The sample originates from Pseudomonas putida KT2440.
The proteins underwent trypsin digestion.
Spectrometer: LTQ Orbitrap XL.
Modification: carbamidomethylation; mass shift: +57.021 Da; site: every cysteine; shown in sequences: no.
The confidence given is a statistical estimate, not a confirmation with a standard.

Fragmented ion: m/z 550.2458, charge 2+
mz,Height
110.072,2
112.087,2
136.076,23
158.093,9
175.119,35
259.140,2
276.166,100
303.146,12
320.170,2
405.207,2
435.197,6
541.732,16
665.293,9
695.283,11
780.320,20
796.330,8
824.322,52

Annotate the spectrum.
- 175.119: y1
- 276.166: y2
- 405.207: y3
- 665.293: y5
- 780.320: y6
- 320.170: b2
- 435.197: b3
- 695.283: b5
- 824.322: b6
- 158.093: y1-NH3
- 259.140: y2-NH3
- 303.146: b2-NH3
- 796.330: a6
- 541.732: parent-NH3²⁺
- 112.087: Imm-R-NH3
- 136.076: Imm-Y

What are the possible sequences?
#1 YRDMEETR: 0.99